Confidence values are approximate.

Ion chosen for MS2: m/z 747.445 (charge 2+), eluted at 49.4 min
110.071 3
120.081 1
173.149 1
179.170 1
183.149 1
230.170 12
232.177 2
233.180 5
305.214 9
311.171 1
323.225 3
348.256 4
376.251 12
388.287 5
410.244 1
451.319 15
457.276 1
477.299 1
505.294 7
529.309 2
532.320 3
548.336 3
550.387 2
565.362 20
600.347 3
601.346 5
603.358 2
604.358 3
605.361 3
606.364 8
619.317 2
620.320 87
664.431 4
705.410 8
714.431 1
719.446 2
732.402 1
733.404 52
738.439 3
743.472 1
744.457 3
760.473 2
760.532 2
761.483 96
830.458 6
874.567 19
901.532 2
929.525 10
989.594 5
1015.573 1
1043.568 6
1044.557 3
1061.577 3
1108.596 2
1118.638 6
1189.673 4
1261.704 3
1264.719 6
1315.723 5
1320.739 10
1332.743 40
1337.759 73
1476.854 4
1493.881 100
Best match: (tmtpro)-AEDIPVNK(tmtpro)
How sure: 99%
PTMs: a TMTpro tag on the N-terminus and a TMTpro tag on K8; Formula: C54[13C]14H114N12[15N]4O20; Monoisotopic mass: 1492.8746 Da; Explained intensity: 68%; Order not shown by the fragments: none
Identified fragments: [(305.214, "cleaved tag"), (311.171, "int PVN"), (348.256, "a1"), (376.251, "b1"), (451.319, "y1"), (477.299, "a2"), (505.294, "b2"), (548.336, "y2-NH3"), (565.362, "y2"), (620.320, "b3"), (664.431, "y3"), (705.410, "a4"), (733.404, "b4"), (738.439, "precursor-H2O^2"), (743.472, "y4-H2O"), (744.457, "y4-NH3"), (761.483, "y4"), (830.458, "b5"), (874.567, "y5"), (901.532, "a6"), (929.525, "b6"), (989.594, "y6"), (1015.573, "a7"), (1043.568, "b7"), (1118.638, "y7"), (1493.881, "precursor")]

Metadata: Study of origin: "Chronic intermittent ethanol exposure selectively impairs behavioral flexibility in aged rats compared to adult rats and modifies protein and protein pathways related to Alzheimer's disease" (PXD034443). Organism of origin: Rattus norvegicus. Sample details: material: hippocampus; time: young adult (8 weeks old at start); tmt mix: ethanol gavage and water gavage rats; fraction: 20. Proteolysis: trypsin. Measurements were performed with Q Exactive HF as the instrument.